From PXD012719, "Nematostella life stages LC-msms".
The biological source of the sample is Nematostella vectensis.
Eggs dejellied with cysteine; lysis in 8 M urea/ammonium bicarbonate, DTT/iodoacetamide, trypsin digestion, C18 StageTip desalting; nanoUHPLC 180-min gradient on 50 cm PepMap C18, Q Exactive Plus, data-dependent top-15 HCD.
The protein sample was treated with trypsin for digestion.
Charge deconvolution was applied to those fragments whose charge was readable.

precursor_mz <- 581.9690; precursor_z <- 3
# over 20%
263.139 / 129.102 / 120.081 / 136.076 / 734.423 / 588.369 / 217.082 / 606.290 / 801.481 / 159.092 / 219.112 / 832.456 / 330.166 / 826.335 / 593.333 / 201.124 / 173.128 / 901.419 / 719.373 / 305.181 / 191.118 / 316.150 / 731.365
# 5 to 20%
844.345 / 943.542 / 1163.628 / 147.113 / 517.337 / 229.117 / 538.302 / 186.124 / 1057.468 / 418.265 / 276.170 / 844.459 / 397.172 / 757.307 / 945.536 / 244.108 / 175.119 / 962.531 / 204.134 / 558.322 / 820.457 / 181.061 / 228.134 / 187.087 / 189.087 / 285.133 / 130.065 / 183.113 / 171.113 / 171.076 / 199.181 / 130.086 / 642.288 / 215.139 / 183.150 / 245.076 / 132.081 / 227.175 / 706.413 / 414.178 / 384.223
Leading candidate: HFEIDDSVNVAVLTGK, probability 0.99
Modified residues: none
Formula: C77H122N20O26
Theoretical neutral mass: 1742.8839 Da
Mass error: +0.7 ppm
Bond coverage: 13 of 15
Protein's organism: Nematostella vectensis
Measured neutral mass: 1742.885 Da
Order taken from the database: H1-F2, I4-D5
Peak annotations:
m/z 120.081: Imm-F
m/z 129.102: y1-H2O
m/z 130.086: y1-NH3
m/z 147.113: y1
m/z 186.124: y2-H2O
m/z 201.124: y4-NH3 2+
m/z 204.134: y2
m/z 285.133: b2
m/z 305.181: y3
m/z 384.223: int VNVA
m/z 414.178: b3
m/z 418.265: y4
m/z 517.337: y5
m/z 588.369: y6
m/z 642.288: b5
m/z 757.307: b6
m/z 801.481: y8
m/z 826.335: b7-H2O
m/z 844.345: b7
m/z 1057.468: b9